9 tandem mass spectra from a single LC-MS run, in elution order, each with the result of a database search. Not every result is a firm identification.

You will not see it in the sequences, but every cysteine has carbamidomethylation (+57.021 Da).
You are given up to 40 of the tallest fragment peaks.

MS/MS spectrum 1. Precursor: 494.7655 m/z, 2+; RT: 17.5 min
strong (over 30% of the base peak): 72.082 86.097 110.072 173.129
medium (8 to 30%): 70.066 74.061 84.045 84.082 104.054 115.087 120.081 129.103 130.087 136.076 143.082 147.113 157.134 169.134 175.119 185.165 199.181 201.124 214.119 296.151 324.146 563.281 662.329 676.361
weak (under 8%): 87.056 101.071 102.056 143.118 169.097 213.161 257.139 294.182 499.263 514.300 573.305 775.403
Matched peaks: y1 +K 147.113 | y5 499.263 | y6 +Y 662.329 | b2 +AA 143.082 | b3 +A 214.119 | y1-H2O 129.103 | y1-NH3 130.087 | a2 115.087 | imm K-NH3 84.082 | imm L/I 86.097 | imm H 110.072 | imm Y 136.076
Ranked matches: {"AAALYSAGHK": "85%"}
Theoretical neutral mass: 987.5138 Da; Bond coverage: 5 of 9; Observed mass: 987.516 Da

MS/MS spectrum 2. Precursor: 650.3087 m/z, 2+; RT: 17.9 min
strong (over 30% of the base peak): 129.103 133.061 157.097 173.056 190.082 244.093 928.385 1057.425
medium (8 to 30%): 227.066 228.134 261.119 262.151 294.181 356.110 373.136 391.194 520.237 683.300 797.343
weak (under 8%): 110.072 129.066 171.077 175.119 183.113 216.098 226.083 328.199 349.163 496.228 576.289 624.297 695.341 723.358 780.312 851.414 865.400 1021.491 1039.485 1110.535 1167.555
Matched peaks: y1 +N 133.061 | y2 +G 190.082 | y3 +A 261.119 | b2 +GV 157.097 | b3 +A 228.134 | b6 +PNH 576.289 | b7 +F 723.358 | b8 +Q 851.414 | b11 +TSA 1110.535 | b12 +G 1167.555 | y2-NH3 173.056 | y3-NH3 244.093 | b10-H2O 1021.491 | a2 129.103 | int AG 129.066 | int SAG 216.098 | int PNH 349.163 | int PNHF 496.228 | imm H 110.072
Ranked matches: {"GVAPNHFQTSAGN": "99%"}
Theoretical neutral mass: 1298.6004 Da; Bond coverage: 8 of 12; Observed mass: 1298.603 Da

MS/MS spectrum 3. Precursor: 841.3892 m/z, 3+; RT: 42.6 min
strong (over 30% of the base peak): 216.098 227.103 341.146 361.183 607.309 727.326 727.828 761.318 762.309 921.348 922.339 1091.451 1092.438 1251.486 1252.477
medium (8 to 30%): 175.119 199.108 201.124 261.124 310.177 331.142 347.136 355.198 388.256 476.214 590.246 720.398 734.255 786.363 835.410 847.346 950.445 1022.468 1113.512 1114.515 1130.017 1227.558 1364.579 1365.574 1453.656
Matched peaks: y4 388.256 | y17^2+ 1022.468 | y19^2+ +SQ 1130.017 | b2 +YP 261.124 | b4 +SQ 476.214
Ranked matches: {"YPSQVEERPYTMENYEDAGLK at M+3": "60%"}
Observed mass: 2521.146 Da (M+3 peak)

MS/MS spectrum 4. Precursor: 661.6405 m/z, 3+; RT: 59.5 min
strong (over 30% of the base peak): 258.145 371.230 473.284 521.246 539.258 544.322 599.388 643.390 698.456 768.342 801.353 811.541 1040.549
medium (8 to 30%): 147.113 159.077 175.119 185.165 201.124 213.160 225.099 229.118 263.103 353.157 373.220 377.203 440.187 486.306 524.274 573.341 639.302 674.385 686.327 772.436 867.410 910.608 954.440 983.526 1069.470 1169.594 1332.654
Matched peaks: y1 +K 147.113 | y3 +TE 377.203 | y4 +F 524.274 | y5 +D 639.302 | y6 +E 768.342 | y7 +V 867.410 | y8 +S 954.440 | y9 +D 1069.470 | b2 +SH 225.099 | b4 +GA 353.157 | b5 +S 440.187 | b6 +V 539.258 | b7 +F 686.327 | b8 +D 801.353 | y2-H2O 258.145 | b6-H2O 521.246 | int AS 159.077 | int DI-CO 201.124 | int DI 229.118 | int FD 263.103
Ranked matches: {"SHGASVFDIDSVEDFTEK": "99%"}
Theoretical neutral mass: 1981.8905 Da; Bond coverage: 14 of 17; Observed mass: 1981.900 Da

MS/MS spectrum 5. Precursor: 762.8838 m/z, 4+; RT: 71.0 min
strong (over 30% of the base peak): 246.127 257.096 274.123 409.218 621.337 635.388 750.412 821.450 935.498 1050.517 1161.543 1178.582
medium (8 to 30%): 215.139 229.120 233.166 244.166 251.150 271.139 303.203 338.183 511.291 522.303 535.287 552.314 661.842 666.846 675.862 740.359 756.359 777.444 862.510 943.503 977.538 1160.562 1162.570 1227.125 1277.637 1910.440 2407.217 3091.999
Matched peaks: y2 +YR 338.183 | y3 +A 409.218 | y4 +I 522.303 | y5 +L 635.388 | y6 +D 750.412 | y7 +A 821.450 | y8 +N 935.498 | y9 +D 1050.517 | y10 +Q 1178.582 | y11 +V 1277.637 | b2 +LC 274.123 | y10-H2O 1160.562 | y10-NH3 1161.543 | a2 246.127 | int DL 229.120 | int IH 251.150 | int PTAAGI 511.291
Ranked matches: {"LCPTAAGIIHLGATSCFVQDNADLIAYR at M+1": "90%"}
Theoretical neutral mass: 3046.5005 Da; Bond coverage: 11 of 27; Observed mass: 3047.506 Da (M+1 peak)

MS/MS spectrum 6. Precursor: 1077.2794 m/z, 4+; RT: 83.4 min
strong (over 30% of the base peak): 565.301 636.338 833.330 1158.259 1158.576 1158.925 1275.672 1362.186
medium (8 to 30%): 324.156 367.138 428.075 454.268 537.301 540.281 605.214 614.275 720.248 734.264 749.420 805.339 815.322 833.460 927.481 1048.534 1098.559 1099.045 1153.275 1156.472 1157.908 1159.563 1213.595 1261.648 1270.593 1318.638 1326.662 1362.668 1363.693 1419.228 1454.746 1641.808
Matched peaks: y7 833.460 | y11 1275.672 | y14 +HND 1641.808 | y16^2+ +LV 927.481 | y23^2+ 1326.662 | y24^2+ +A 1362.186 | y31^3+ 1157.908 | b6 734.264 | b7 +V 833.330 | b10 +PPE 1156.472 | b7-H2O 815.322 | a7 805.339 | int PPE 324.156 | int HND 367.138 | int PTPFP 540.281 | int PPELQ 565.301 | int PPELQA 636.338
Ranked matches: {"LDGCCQVPPELQALANDNDVQLLVHNDPTPFPTNNIFK at M+2": "55%"}
Observed mass: 4305.088 Da (M+2 peak)

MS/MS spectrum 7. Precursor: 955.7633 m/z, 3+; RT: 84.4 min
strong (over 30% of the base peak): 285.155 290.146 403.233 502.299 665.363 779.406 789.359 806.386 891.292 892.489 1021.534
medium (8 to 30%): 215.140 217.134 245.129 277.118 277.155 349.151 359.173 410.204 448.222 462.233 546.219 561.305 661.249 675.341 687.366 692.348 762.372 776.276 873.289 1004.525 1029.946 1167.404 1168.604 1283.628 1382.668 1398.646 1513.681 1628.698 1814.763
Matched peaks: y2 +DR 290.146 | y3 +L 403.233 | y4 +V 502.299 | y5 +Y 665.363 | y6 +N 779.406 | y7 +L 892.489 | y8 +E 1021.534 | y9 +F 1168.604 | y10 +D 1283.628 | y11 +D 1398.646 | y12 +D 1513.681 | y13 +D 1628.698 | y15 +GE 1814.763 | y17^2+ +PF 1029.946 | b3 +VGQ 285.155 | b4 +Y 448.222 | b5 +L 561.305 | b6 +M 692.348 | b7 +N 806.386 | y6-NH3 762.372 | b7-NH3 789.359 | int PF-CO 217.134 | int PF 245.129 | int FE 277.118 | int YL 277.155 | int GQY 349.151 | int LMN 359.173 | int GQYL 462.233 | int PFGED 546.219 | int PFGEDD 661.249
Ranked matches: {"VGQYLMNPFGEDDDDFELNYVLDR at M+1": "98%"}
Theoretical neutral mass: 2863.2647 Da; Bond coverage: 18 of 23; Observed mass: 2864.268 Da (M+1 peak)

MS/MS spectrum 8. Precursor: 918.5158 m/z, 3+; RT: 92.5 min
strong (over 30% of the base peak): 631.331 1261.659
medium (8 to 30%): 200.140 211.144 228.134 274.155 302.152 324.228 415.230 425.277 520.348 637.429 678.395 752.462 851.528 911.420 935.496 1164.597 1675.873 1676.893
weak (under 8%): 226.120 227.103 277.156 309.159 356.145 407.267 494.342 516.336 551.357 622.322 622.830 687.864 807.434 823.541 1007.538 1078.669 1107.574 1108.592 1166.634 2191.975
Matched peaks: y6 678.395 | y7 +E 807.434 | y8 +Q 935.496 | y10 +TA 1107.574 | y11 +G 1164.597 | y12 +P 1261.659 | y12^2+ 631.331 | y13^2+ +L 687.864 | y16 +PGF 1675.873 | b2 +NI 228.134 | b5 +PII 551.357 | b10 1078.669 | y12-H2O^2+ 622.322 | a2 200.140 | int IP 211.144 | int PGF 302.152 | int IPI 324.228 | int PIIT 425.277 | int PIITLV 637.429
Ranked matches: {"NIPIITLVDVPGFLPGTAQEYGGIIR": "90%"}
Theoretical neutral mass: 2752.5164 Da; Bond coverage: 10 of 25; Observed mass: 2752.526 Da

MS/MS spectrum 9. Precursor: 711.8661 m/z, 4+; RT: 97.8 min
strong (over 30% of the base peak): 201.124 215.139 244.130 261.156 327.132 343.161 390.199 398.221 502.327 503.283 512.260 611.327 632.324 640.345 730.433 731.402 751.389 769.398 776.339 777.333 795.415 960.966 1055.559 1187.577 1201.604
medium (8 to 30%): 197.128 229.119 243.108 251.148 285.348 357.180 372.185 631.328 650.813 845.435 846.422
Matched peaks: y2 +NK 261.156 | y3 +E 390.199 | y4 +L 503.283 | y5 +E 632.324 | y6 +V 731.402 | y10 1201.604 | b2 +LH 251.148 | b3 +F 398.221 | b4 +N 512.260 | b5 +V 611.327 | b7 +AS 769.398 | b11 1187.577 | y2-NH3 244.130 | y3-H2O 372.185 | b7-H2O 751.389 | int DI-CO 201.124 | int DI 229.119 | int QN 243.108 | int LND 343.161
Ranked matches: {"LHFNVASMTSVLNDIEQNVVELENK at M+1": "98%"}
Theoretical neutral mass: 2842.4171 Da; Bond coverage: 12 of 24; Observed mass: 2843.435 Da (M+1 peak)

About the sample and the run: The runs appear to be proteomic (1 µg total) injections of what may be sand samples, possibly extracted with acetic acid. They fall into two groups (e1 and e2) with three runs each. The enzyme used for digestion was trypsin. The technique used to fragment the peptides was HCD.